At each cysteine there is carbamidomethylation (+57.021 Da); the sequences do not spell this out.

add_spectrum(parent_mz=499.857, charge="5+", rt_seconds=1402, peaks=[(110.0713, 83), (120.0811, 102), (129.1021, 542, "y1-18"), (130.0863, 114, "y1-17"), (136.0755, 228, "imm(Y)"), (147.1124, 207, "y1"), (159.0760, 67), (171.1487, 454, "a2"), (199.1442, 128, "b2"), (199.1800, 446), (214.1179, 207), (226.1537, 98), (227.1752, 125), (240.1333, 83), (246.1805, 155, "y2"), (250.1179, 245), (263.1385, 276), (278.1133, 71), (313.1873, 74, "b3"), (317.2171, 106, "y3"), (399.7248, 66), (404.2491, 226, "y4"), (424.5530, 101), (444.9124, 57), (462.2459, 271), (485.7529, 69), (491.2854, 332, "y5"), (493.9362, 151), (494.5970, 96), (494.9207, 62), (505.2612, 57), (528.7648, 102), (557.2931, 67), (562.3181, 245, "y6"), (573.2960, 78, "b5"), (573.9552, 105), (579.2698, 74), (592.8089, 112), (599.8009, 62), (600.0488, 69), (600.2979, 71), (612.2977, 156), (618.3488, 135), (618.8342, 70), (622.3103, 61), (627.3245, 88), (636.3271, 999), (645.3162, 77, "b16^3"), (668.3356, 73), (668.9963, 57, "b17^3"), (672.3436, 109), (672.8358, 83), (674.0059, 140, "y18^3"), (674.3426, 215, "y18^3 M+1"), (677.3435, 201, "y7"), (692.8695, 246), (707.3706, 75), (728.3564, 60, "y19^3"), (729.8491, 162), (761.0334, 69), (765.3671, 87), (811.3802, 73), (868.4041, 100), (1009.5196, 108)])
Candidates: {"VVNYPKDNKRKMDETDASSAVK": "99%"}
Monoisotopic mass: 2494.2486 Da
Backbone bonds with an ion: 11 of 21
Organism: Homo sapiens
Observed mass: 2494.249 Da
Peptide ends: one end was not made by the enzyme

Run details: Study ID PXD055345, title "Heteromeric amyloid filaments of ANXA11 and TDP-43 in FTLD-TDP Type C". Organism(s): Homo sapiens. The sample: material: prefrontal cortex, sarkosyl-insoluble filament extract; clinical group: FTLD-TDP type C; extract: sarkosyl-insoluble, chymotrypsin digest; fraction: 4. Enzyme: chymotrypsin. Instrument: Q Exactive Plus, HCD.